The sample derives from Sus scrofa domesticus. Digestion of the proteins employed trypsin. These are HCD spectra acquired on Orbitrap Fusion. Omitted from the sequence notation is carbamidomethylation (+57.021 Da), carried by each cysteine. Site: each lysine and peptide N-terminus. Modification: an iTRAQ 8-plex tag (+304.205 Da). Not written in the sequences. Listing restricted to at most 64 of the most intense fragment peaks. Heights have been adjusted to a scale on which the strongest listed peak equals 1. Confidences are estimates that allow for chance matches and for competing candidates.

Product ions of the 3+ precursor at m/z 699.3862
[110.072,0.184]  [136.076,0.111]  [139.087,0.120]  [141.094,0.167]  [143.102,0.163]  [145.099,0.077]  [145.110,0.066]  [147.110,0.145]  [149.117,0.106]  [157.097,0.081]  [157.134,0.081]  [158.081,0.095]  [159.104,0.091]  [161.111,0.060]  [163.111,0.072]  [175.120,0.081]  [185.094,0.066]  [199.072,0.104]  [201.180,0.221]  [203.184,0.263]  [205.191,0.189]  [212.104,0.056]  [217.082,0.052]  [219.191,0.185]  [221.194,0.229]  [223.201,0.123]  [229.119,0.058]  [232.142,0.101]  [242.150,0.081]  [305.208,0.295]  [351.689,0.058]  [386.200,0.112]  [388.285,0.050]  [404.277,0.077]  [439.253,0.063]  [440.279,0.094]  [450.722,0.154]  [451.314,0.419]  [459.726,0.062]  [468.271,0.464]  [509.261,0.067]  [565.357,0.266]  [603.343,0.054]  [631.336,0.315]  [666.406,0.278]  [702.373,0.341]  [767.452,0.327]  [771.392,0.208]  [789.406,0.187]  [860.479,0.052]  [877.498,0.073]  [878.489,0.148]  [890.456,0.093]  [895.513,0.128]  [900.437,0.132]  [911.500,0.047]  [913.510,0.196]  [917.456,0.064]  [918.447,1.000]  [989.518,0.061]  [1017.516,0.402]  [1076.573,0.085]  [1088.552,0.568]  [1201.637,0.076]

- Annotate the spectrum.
  y1 +K	451.314
y2 +N	565.357
y3 +T	666.406
y4 +T	767.452
y5 +Q	895.513
b1 +Y	468.271
b2 +Y	631.336
b3 +A	702.373
b4 +S	789.406
b5 +E	918.447
b6 +V	1017.516
b7 +A	1088.552
b8 +I	1201.637
y5-H2O	877.498
y5-NH3	878.489
y5-H2O 2+	439.253
b4-H2O	771.392
b5-H2O	900.437
a1	440.279
a2	603.343
a5	890.456
a6	989.518
internal SE-H2O	199.072
internal SE	217.082
internal EV	229.119
internal IQ	242.150
imm. Y	136.076

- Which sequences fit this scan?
  YYASEVAIQTTNK (secure, 99%)

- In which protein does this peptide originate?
  Short/branched chain specific acyl-CoA dehydrogenase, mitochondrial (ACADSB, A0A4X1SF08), residues 412 to 424; it is shared, with other genes numbering 7.

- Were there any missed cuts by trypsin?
  No missed sites.

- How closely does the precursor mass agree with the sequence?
  Using the theoretical m/z of 699.3876, one obtains an error of -2.1 ppm.